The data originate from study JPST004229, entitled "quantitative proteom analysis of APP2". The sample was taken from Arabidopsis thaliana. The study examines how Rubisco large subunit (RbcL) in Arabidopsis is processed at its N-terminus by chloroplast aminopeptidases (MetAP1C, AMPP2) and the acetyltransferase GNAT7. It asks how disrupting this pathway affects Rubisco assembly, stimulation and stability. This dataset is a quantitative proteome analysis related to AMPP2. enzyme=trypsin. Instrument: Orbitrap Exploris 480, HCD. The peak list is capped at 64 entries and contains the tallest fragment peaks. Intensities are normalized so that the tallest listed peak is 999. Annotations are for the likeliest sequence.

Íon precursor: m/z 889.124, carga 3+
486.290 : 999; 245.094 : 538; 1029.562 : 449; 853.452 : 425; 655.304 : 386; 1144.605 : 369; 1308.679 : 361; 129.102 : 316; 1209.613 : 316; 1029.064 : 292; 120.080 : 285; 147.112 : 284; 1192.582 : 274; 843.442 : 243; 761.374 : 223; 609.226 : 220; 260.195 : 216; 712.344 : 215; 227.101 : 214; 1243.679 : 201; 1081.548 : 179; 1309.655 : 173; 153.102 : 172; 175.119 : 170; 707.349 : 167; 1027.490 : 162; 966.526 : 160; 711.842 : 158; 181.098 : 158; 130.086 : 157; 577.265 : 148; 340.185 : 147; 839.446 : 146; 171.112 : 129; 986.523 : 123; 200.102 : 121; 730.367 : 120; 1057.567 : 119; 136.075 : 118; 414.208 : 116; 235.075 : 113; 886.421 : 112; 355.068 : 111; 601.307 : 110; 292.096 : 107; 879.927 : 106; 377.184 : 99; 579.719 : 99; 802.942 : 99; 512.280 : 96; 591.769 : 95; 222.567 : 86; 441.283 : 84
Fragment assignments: [(129.102, "y_1-H2O"), (130.086, "y_1-NH3"), (136.075, "immonium Y"), (147.112, "y_1"), (181.098, "b_2-CH4SO"), (200.102, "AQ internal"), (227.101, "PE internal"), (245.094, "b_2"), (260.195, "y_2"), (340.185, "PEL internal"), (486.290, "y_4"), (609.226, "b_5"), (655.304, "b_12++"), (711.842, "b_13++"), (712.344, "y_6-H2O"), (761.374, "b_14++"), (843.442, "y_7"), (1029.064, "y_19++"), (1029.562, "y_19++ isotope"), (1057.567, "y_9"), (1144.605, "y_10"), (1243.679, "y_11")]
Likeliest peptide: PM[Oxidation]YSNPPLHGAQLVSTILEDPELK (prob. 90%)
Modified residues: oxidation on M2 | Monoisotopic mass: 2664.3469 Da | Explained intensity: 55% | Bonds covered: 10 of 23 | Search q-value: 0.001 | Measured neutral mass: 2664.350 Da